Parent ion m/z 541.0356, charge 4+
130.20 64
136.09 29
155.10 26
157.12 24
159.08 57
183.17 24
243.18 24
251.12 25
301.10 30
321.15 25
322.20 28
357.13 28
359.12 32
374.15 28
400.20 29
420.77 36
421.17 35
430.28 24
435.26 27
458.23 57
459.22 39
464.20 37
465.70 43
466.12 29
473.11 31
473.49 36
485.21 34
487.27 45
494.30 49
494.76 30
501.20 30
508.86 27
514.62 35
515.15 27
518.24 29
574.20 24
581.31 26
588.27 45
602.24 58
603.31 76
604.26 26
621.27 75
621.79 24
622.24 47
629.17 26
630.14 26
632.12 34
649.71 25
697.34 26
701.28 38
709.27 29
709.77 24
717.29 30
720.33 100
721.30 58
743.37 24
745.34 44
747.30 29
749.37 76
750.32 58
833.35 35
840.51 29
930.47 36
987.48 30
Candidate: IALHYFWSGVGPIVYHSSK, very high
PTMs: none
Molecular formula: C105H149N25O25
Theoretical neutral mass: 2160.1156 Da
Error: -1.1 ppm
Share of listed intensity explained: 33%
Cleavages seen: 9 of 18
Protein match: NAD-dependent epimerase/dehydratase domain-containing protein (Tery_1076, Q116X9)
Location: 141-159
Species: Trichodesmium erythraeum
Residues the ladder does not order: I1-H4, Y5-F6, W7-V10, S17-K19
What each peak is:
130.20 64 ?
136.09 29 Y immonium
155.10 26 ?
157.12 24 a2
159.08 57 W immonium
183.17 24 ?
243.18 24 ?
251.12 25 ?
301.10 30 ?
321.15 25 y3
322.20 28 ?
357.13 28 ?
359.12 32 ?
374.15 28 ?
400.20 29 ?
420.77 36 ?
421.17 35 ?
430.28 24 ?
435.26 27 b4
458.23 57 y4
459.22 39 ?
464.20 37 ?
465.70 43 ?
466.12 29 b7++ or y8++
473.11 31 y13+++
473.49 36 ?
485.21 34 ?
487.27 45 ?
494.30 49 y9++
494.76 30 ?
501.20 30 ?
508.86 27 ?
514.62 35 ?
515.15 27 ?
518.24 29 ?
574.20 24 ?
581.31 26 ?
588.27 45 b10++
602.24 58 ?
603.31 76 ?
604.26 26 ?
621.27 75 y5
621.79 24 ?
622.24 47 ?
629.17 26 ?
630.14 26 ?
632.12 34 ?
649.71 25 ?
697.34 26 ?
701.28 38 ?
709.27 29 y13++
709.77 24 ?
717.29 30 ?
720.33 100 y6
721.30 58 y6 13C
743.37 24 ?
745.34 44 b6
747.30 29 ?
749.37 76 ?
750.32 58 ?
833.35 35 y7
840.51 29 ?
930.47 36 y8
987.48 30 y9

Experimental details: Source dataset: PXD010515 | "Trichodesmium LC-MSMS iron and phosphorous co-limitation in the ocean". Origin (species): Trichodesmium erythraeum IMS101. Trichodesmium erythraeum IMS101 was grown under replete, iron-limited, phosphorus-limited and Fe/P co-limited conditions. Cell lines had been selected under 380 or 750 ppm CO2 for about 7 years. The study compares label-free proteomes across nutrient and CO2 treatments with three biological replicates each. Sample details: strain: IMS101. Proteins were proteolysed with trypsin. The peptides were measured on Orbitrap Fusion. Expect fragment mass errors of up to 0.5 m/z.